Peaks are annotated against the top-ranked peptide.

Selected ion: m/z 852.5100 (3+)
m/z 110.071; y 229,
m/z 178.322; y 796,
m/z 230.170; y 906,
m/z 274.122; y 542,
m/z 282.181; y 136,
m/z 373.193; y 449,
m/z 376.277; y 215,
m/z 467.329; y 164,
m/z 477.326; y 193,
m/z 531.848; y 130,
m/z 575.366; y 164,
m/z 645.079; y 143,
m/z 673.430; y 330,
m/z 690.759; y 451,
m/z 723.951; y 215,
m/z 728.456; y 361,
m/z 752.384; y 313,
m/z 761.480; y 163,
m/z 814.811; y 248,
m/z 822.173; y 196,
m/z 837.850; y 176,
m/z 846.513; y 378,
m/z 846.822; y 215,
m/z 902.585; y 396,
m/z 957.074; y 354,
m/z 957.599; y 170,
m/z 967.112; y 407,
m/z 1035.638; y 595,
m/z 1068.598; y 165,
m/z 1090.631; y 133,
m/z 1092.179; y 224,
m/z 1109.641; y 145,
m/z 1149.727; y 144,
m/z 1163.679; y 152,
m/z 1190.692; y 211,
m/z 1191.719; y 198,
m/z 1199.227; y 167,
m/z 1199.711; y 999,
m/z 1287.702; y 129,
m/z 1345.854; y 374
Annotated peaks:
- 376.277: y1+
- 477.326: y2+
- 467.329: y4++
- 531.848: y5++
- 1149.727: y6+
- 575.366: y6++
- 1345.854: y8+
- 673.430: y8++
- 723.951: y9++
- 902.585: y10++
- 967.112: y11++
- 1035.638: y12++
- 1092.179: y13++
- 728.456: y13+++
- 761.480: y14+++
- 274.122: b2+
- 373.193: b3+
- 752.384: b6+
- 1109.641: b7+
- 1090.631: b15++
- 846.513: p-H2O+++
- 110.071: imm H
- 230.170: tag ion
Peptide call: LC[+57.0215]VLHEK[+229.1629]TPVSEK[+229.1629]VTK[+229.1629] [secure]
Molecular formula: C106[13C]12H202N25[15N]3O31S | Calculated monoisotopic mass: 2554.5125 Da | Precursor error: -1.7 ppm | Bonds covered: 12 of 15 | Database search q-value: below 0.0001 | Protein's organism: Bos taurus | Measured neutral mass: 2554.508 Da

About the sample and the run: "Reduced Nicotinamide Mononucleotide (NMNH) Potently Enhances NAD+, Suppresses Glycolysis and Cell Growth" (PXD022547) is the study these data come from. Sample from Homo sapiens. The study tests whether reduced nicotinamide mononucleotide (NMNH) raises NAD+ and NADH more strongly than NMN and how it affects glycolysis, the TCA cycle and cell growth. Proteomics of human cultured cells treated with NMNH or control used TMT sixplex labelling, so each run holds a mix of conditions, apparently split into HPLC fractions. Recorded for this sample: material: cultured cells. The sample was digested using trypsin. MS instrument: Orbitrap Fusion Lumos | fragmentation: HCD.